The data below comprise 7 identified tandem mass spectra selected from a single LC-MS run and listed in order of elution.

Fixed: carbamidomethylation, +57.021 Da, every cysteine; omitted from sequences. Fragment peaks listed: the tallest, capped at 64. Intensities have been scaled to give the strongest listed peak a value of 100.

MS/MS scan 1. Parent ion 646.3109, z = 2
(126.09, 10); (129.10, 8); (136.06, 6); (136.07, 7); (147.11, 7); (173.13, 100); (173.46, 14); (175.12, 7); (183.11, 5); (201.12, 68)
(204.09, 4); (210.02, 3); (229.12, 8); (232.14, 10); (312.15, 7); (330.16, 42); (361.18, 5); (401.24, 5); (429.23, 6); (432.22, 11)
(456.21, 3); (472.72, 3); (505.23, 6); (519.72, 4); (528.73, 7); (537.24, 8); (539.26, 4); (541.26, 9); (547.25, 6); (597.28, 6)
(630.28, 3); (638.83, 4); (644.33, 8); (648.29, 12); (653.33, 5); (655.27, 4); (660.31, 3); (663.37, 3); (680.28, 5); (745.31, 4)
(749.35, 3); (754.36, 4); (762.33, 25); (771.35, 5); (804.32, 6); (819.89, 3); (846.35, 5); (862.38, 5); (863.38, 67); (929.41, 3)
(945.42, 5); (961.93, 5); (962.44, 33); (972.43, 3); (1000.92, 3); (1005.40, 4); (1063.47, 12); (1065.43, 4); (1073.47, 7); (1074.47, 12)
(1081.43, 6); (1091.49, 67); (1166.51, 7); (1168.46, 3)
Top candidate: TVEVTNTDAEGR (confidence 0.99)
Intensity explained: 72% | Bonds covered: 10 of 11 | Order taken from the database: T1-V2
Peak annotations: 175.12 = y1, 232.14 = y2, 361.18 = y3, 432.22 = y4, 547.25 = y5, 648.29 = y6, 762.33 = y7, 863.38 = y8, 962.44 = y9, 1091.49 = y10, 201.12 = b2, 330.16 = b3, 429.23 = b4, 630.28 = y6-18, 745.31 = y7-17, 846.35 = y8-17, 945.42 = y9-17, 472.72 = y9-18^2, 1073.47 = y10-18, 1074.47 = y10-17, 537.24 = y10-18^2, 183.11 = b2-18, 312.15 = b3-18, 173.13 = a2, 401.24 = a4, 229.12 = int(VE)

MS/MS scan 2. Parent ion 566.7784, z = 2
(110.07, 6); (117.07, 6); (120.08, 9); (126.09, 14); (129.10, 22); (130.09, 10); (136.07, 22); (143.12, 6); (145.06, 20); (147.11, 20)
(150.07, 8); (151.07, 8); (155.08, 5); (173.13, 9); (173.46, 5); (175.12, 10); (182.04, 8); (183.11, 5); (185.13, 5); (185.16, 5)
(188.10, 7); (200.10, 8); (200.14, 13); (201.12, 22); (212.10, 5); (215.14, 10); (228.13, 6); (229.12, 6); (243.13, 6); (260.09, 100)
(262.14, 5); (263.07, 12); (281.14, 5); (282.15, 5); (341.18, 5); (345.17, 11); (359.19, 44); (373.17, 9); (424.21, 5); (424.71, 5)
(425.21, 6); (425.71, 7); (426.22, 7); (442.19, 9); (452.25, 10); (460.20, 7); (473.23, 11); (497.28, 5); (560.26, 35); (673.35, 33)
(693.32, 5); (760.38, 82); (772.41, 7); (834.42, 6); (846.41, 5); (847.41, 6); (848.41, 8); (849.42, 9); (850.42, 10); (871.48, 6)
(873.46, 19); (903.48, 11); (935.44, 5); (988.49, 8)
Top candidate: SGDLSLSNPDK (confidence 0.99)
Intensity explained: 62% | Bonds covered: 9 of 10 | Order taken from the database: S1-G2
Peak annotations: 147.11 = y1, 262.14 = y2, 359.19 = y3, 473.23 = y4, 560.26 = y5, 673.35 = y6, 760.38 = y7, 873.46 = y8, 988.49 = y9, 145.06 = b2, 260.09 = b3, 373.17 = b4, 460.20 = b5, 129.10 = y1-18, 130.09 = y1-17, 341.18 = y3-18, 442.19 = b5-18, 117.07 = a2, 345.17 = a4, 173.13 = int(LS-28), 183.11 = int(LS-18), 201.12 = int(LS), 212.10 = int(NP), 229.12 = int(DL)

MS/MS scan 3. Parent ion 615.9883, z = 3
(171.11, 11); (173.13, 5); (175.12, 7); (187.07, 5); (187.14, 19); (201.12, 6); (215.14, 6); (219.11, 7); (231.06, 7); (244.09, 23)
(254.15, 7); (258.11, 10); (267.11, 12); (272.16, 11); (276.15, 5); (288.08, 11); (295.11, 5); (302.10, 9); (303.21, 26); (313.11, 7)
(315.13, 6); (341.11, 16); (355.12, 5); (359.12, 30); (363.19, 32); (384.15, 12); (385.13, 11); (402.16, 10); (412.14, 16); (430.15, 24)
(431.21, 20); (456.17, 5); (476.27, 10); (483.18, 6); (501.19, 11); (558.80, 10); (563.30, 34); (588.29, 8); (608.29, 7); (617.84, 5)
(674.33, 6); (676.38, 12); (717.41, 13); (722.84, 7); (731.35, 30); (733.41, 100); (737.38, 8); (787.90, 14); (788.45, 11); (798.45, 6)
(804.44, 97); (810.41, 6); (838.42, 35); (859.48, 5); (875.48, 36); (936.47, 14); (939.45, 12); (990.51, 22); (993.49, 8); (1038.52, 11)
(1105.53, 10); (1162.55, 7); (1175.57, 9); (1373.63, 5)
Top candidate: GITINTAHVEYQTDKR (confidence 0.99)
Intensity explained: 21% | Bonds covered: 10 of 15 | Order taken from the database: G1-I2, T6-A7, Y11-D14
Peak annotations: 175.12 = y1, 303.21 = y2, 810.41 = y6, 939.45 = y7, 1038.52 = y8, 1175.57 = y9, 588.29 = y9^2, 674.33 = y11^2, 731.35 = y12^2, 787.90 = y13^2, 838.42 = y14^2, 171.11 = b2, 272.16 = b3, 722.84 = y12-17^2, 254.15 = b3-18

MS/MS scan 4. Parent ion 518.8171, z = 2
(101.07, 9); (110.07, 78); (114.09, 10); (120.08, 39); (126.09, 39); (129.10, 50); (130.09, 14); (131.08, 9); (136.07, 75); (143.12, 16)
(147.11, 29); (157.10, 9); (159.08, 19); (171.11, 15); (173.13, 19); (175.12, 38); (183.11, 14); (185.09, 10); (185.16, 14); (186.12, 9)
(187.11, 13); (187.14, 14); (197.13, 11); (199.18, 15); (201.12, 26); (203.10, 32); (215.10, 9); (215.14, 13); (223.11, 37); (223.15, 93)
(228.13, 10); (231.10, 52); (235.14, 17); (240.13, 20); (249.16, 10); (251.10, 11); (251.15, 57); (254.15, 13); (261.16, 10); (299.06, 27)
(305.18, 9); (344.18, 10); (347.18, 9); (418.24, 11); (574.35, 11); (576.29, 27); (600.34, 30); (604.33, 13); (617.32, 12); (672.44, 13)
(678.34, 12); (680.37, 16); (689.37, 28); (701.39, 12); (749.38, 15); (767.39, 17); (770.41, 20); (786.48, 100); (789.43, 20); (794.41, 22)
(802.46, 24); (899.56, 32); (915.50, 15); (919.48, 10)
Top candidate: HINTLILGR (confidence 0.99)
Intensity explained: 28% | Bonds covered: 4 of 8 | Order taken from the database: T4-G8
Peak annotations: 175.12 = y1, 672.44 = y6, 786.48 = y7, 899.56 = y8, 251.15 = b2, 347.18 = b3-18, 223.15 = a2, 110.07 = imm(H)

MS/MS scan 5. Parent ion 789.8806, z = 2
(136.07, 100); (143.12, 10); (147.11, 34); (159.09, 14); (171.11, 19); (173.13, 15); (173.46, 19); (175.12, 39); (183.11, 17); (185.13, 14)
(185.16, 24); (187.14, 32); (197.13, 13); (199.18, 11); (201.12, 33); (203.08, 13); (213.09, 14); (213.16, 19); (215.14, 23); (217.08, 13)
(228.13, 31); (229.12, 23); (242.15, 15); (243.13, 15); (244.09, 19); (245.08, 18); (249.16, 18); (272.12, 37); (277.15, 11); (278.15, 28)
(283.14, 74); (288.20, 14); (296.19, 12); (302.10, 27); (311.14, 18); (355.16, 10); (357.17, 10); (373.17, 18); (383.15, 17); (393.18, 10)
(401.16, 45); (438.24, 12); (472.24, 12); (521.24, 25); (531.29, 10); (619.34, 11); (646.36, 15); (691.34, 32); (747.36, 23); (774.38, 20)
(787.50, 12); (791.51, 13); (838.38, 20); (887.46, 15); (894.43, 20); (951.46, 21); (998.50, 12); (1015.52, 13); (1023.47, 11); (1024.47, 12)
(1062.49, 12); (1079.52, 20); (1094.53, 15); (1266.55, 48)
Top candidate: VGDEVQIM(+15.99)GLGADMK (confidence 0.99)
Intensity explained: 35% | Bonds covered: 10 of 14 | Order taken from the database: V1-D3, G9-L10, G11-A12
Peak annotations: 147.11 = y1, 278.15 = y2, 393.18 = y3, 521.24 = y5, 691.34 = y7, 838.38 = y8, 951.46 = y9, 1079.52 = y10, 272.12 = b3, 401.16 = b4, 774.38 = y8-64, 887.46 = y9-64, 1015.52 = y10-64, 1062.49 = y10-17, 383.15 = b4-18, 373.17 = a4, 228.13 = int(GLG), 242.15 = int(LGA), 244.09 = int(GAD), 302.10 = int(GDE), 357.17 = int(EVQ)

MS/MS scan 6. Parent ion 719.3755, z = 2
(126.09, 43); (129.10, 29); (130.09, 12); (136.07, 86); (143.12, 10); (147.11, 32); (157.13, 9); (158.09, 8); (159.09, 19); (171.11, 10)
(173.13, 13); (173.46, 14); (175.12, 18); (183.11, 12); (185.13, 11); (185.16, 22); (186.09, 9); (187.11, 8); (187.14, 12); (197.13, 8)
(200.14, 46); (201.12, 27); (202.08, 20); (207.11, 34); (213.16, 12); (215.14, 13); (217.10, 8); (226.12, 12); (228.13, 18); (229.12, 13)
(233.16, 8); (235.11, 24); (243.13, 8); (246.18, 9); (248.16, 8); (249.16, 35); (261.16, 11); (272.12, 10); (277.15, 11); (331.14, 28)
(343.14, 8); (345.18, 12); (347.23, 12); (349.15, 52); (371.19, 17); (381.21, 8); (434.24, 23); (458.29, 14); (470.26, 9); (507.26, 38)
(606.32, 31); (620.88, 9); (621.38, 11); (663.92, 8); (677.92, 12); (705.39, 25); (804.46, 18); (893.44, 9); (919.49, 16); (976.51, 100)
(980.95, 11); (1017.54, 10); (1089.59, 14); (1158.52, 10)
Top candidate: FSNIGDVVVCTVK (confidence 0.99)
Intensity explained: 42% | Bonds covered: 11 of 12 | Order taken from the database: F1-S2
Peak annotations: 147.11 = y1, 246.18 = y2, 347.23 = y3, 507.26 = y4, 606.32 = y5, 705.39 = y6, 804.46 = y7, 919.49 = y8, 976.51 = y9, 1089.59 = y10, 235.11 = b2, 349.15 = b3, 129.10 = y1-18, 130.09 = y1-17, 217.10 = b2-18, 331.14 = b3-18, 207.11 = a2, 272.12 = int(GDV), 371.19 = int(GDVV)

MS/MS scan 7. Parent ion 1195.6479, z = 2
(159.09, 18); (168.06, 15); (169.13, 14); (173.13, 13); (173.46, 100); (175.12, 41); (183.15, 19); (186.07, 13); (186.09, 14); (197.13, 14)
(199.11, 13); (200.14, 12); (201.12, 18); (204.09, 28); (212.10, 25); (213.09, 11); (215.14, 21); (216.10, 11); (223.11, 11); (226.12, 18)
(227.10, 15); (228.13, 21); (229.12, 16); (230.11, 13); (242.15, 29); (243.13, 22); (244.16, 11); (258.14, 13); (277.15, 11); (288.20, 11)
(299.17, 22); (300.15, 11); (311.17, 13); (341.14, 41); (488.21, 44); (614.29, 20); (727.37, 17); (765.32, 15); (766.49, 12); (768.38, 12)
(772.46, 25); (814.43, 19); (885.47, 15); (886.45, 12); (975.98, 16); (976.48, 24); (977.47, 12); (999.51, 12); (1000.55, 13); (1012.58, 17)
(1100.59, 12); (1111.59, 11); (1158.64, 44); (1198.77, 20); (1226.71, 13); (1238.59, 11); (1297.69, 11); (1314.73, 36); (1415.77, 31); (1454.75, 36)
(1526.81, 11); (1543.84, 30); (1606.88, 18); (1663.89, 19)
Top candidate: LGGWEAIGPVLQGLNAPINDLSR (confidence 0.90)
Intensity explained: 18% | Bonds covered: 9 of 22 | Order taken from the database: L1-G3, W4-A6, P9-L11, Q12-L14, P17-S22
Peak annotations: 175.12 = y1, 814.43 = y7, 885.47 = y8, 999.51 = y9, 1297.69 = y12, 1606.88 = y15, 1663.89 = y16, 228.13 = b3, 614.29 = b6, 727.37 = b7, 200.14 = a3, 159.09 = imm(W)

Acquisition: Benchmarking of proteomic stable isotope probing: peptides from E. coli grown with defined 13C enrichment (2%, 5%, 50%) were spiked into mouse fecal microbiome peptides at 10:1 or 100:1 ratios, in triplicate. The aim was to assess detection and atom% quantification of labeled peptides in a complex community background. Digestion of the proteins employed trypsin. Mass spectrometer: Orbitrap Fusion. Fragmentation method: HCD.